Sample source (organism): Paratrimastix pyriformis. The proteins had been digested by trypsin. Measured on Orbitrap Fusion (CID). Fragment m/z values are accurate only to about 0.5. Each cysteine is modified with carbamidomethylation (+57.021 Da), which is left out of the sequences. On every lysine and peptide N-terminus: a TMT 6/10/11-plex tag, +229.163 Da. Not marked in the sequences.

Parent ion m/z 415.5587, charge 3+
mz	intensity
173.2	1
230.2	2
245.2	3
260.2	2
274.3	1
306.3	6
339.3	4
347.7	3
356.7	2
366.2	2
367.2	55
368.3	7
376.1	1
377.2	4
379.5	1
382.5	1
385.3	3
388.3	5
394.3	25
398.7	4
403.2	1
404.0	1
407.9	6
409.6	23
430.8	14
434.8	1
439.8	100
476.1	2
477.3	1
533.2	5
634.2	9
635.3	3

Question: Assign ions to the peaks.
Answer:
306.3	b3 2+
339.3	a1
347.7	b4-H2O 2+
356.7	b4 2+
367.2	b1
368.3	b1 isotope
377.2	y3
385.3	b5 2+
409.6	prec-H2O 3+
430.8	y8-H2O 2+
439.8	y8 2+
476.1	y4
533.2	y5
634.2	y6
635.3	y6 isotope

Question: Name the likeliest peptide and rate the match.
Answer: HPM(ox)TGVTTR (almost certain, 98%)